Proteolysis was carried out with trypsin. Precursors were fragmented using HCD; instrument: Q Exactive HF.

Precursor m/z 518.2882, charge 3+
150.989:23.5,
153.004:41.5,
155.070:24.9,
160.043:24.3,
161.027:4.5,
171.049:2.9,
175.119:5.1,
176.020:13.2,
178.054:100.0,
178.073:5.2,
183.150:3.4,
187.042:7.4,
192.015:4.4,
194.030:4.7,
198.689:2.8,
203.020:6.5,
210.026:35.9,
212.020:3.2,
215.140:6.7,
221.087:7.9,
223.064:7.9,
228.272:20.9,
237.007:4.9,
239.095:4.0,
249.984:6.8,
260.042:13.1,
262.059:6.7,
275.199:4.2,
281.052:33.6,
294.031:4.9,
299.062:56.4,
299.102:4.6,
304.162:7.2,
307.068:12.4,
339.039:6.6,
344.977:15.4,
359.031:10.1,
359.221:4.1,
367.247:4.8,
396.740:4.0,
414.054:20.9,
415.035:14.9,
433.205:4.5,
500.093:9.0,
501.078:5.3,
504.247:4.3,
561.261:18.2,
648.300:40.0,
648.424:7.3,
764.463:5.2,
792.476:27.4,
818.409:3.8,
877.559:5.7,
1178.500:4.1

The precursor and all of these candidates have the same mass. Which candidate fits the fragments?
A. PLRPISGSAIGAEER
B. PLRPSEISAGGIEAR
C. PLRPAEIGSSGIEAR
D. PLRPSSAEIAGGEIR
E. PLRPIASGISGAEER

E. Count of matched b and y ions: 6 for A, 2 for B, 2 for C, 2 for D and 11 for E.

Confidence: 99%
Peak identities:
175.119	y1
183.150	a2
304.162	y2
359.221	b7-H2O 2+
367.247	b3
396.740	b8 2+
433.205	y3
504.247	y4
561.261	y5
648.300	y6
648.424	b6
792.476	b8
818.409	y8